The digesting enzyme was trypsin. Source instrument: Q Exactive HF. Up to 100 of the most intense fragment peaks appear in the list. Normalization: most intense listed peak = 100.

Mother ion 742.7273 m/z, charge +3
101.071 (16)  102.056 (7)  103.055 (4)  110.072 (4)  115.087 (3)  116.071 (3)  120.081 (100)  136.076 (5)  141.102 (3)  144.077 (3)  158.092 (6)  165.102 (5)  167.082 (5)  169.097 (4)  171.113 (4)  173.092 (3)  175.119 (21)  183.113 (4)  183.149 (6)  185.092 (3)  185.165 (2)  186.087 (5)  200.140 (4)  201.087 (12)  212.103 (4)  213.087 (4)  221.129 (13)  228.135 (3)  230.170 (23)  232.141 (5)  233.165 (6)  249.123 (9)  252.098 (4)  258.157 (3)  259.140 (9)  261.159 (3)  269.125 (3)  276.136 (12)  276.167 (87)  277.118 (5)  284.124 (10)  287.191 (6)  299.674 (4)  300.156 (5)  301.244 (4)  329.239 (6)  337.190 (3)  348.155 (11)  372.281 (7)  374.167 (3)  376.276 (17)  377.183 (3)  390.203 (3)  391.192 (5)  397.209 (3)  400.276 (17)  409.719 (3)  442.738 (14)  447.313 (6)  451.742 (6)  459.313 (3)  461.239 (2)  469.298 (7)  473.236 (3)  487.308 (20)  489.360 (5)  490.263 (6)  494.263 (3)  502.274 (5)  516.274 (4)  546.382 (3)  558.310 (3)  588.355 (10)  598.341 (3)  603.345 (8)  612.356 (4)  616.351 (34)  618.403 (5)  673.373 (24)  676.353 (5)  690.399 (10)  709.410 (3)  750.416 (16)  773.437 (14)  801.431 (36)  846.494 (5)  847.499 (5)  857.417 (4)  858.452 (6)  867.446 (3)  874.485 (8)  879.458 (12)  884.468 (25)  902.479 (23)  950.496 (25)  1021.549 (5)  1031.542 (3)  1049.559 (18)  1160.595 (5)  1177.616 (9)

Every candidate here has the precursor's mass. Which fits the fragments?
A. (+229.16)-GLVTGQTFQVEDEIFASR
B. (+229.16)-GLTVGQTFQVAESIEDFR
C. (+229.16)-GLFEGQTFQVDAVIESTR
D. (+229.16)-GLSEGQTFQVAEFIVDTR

Option D, (+229.16)-GLSEGQTFQVAEFIVDTR. Per candidate, the matched b and y ions number 3 for A, 3 for B, 4 for C and 16 for D.

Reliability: 99%
Annotated peaks: y1+ = 175.119, y2+ = 276.167, y3+ = 391.192, y4+ = 490.263, y5+ = 603.345, y6+ = 750.416, y7+ = 879.458, y8+ = 950.496, b1+ = 287.191, b2+ = 400.276, b3+ = 487.308, b4+ = 616.351, b5+ = 673.373, b6+ = 801.431, b7+ = 902.479, b9+ = 1177.616, y1-NH3+ = 158.092, y2-H2O+ = 258.157, y2-NH3+ = 259.140, y3-NH3+ = 374.167, y4-NH3+ = 473.236, b3-H2O+ = 469.298, b4-H2O+ = 598.341, b7-H2O+ = 884.468, b8-H2O+ = 1031.542, a2+ = 372.281, a3+ = 459.313, a4+ = 588.355, a6+ = 773.437, a7+ = 874.485, int VA = 171.113, int AE-CO = 173.092, int GQ = 186.087, int QV-CO = 200.140, int AE = 201.087, int TF-CO = 221.129, int QV = 228.135, int FI-CO = 233.165, int TF = 249.123, int FI = 261.159, int FQ = 276.136, int EF = 277.118, int VAE = 300.156, int AEF = 348.155, int QTF = 377.183, int EFI = 390.203, int AEFI = 461.239, immonium Q = 101.071, immonium E = 102.056, immonium F = 120.081, intact tag = 230.170